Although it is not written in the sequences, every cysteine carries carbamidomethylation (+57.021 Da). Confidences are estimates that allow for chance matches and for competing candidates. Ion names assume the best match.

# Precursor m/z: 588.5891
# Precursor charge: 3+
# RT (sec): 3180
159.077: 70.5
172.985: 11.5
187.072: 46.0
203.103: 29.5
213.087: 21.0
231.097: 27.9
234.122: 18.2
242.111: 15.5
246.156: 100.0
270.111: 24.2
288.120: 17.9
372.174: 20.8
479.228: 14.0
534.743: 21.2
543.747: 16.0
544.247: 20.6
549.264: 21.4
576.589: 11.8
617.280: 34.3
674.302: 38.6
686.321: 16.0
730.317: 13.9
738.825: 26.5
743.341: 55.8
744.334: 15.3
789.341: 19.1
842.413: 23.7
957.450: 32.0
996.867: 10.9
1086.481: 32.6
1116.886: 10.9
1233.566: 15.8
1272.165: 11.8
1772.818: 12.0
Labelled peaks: y2 (246.156) | a2 (159.077) | y7 (743.341) | b2 (187.072) | y12++ (674.302) | y11++ (617.280) | y10 (1086.481) | y9 (957.450) | int TE-CO (203.103) | int TE (231.097) | y13++ (738.825) | b3-H2O (270.111) | y8 (842.413) | y5 (549.264) | y10-H2O++ (534.743) | int TE-H2O (213.087) | y7++ (372.174) | y10++ isotope (544.247) | y14++ (789.341) | b3 (288.120) | y6 (686.321) | y10++ (543.747) | y11 (1233.566) | y9++ (479.228) | y13-NH3++ (730.317)
Candidate: DATENFEDVGHSTDAR, confident, 99%
Calculated monoisotopic mass: 1762.7394 Da | Precursor error: +3.4 ppm | Intensity explained: 87% | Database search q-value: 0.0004 | Species: Hypsibius exemplaris

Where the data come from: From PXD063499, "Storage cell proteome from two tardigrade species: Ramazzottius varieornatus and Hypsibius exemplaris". Species listed for the study: Ramazzottius varieornatus and Hypsibius exemplaris. Two tardigrade species with different desiccation tolerance were compared by proteomics of their isolated storage cells, aiming to identify protein differences that could explain the tolerance disparity. Storage cells were isolated from starved adult animals of each species. Peptides were generated by digestion with trypsin. Spectra were acquired by HCD fragmentation; the instrument was Orbitrap Exploris 480.